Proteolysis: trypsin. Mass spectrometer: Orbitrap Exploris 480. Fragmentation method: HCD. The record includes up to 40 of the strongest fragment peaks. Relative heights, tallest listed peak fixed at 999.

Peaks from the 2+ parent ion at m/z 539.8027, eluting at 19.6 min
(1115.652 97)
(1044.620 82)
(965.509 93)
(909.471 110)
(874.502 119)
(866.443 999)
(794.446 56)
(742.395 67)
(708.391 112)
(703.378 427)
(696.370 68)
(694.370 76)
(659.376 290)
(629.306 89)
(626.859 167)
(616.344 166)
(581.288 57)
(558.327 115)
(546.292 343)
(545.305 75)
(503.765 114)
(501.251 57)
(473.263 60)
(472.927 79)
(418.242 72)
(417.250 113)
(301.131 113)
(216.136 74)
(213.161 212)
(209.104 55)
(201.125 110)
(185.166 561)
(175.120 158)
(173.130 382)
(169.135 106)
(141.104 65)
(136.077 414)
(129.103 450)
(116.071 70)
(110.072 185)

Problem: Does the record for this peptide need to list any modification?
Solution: No, nothing to report.

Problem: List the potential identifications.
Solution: LVYSAEQLR
Match confidence: 99%

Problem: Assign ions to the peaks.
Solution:
866.443  y(7)
185.166  a(2)
703.378  y(6)
136.077  Y immonium
213.161  b(2)
616.344  y(5)
175.120  y(1)
965.509  y(8)
545.305  y(4)
Another precursor seems to contribute: SLYHAGISKIEIER, 3+, precursor 539.30. Ions: b(2) 201.125, y(3) 417.250, b(4) 501.251, y(4) 546.292, b(6) 629.306, y(5) 659.376, b(7) 742.395, y(7) 874.502, y(10) 1115.652